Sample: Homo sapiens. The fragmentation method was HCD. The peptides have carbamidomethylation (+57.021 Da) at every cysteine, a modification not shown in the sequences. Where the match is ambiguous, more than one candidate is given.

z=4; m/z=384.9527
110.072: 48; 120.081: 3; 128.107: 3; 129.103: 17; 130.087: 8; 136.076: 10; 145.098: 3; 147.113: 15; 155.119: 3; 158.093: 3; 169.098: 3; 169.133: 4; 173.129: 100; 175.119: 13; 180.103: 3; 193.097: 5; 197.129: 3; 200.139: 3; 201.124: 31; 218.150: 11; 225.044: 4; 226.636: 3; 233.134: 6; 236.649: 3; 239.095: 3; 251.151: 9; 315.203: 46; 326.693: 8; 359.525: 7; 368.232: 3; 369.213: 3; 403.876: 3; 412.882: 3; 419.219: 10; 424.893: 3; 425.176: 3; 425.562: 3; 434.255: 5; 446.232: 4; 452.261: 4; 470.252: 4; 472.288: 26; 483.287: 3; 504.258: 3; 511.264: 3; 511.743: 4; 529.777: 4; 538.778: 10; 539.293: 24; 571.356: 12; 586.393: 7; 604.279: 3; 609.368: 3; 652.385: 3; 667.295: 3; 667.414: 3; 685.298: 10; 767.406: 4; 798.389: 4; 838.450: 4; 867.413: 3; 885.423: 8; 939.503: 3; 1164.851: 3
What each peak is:
m/z 147.113: y1
m/z 218.150: y2
m/z 315.203: y3
m/z 452.261: y4
m/z 226.636: y4^2
m/z 539.293: y5
m/z 652.385: y6
m/z 326.693: y6^2
m/z 767.406: y7
m/z 838.450: y8
m/z 939.503: y9
m/z 470.252: y9^2
m/z 538.778: y10^2
m/z 359.525: y10^3
m/z 446.232: y12^3
m/z 201.124: b2
m/z 885.423: b8
m/z 129.103: y1-18
m/z 130.087: y1-17
m/z 200.139: y2-18
m/z 434.255: y4-18
m/z 529.777: y10-18^2
m/z 867.413: b8-18
m/z 173.129: a2
m/z 169.098: PA internal
m/z 251.151: LH internal
m/z 110.072: imm H
Leading candidate: SLM[Oxidation]LHTADISHPAK - secure
Modified residues: oxidation on M3; Chemical formula: C66H109N19O21S; Matched intensity: 68%; Bond coverage: 11 of 13; From protein: Dual specificity calcium/calmodulin-dependent 3',5'-cyclic nucleotide phosphodiesterase 1C (PDE1C, Q14123); Stretches of unproven order: S1-L2, M3-L4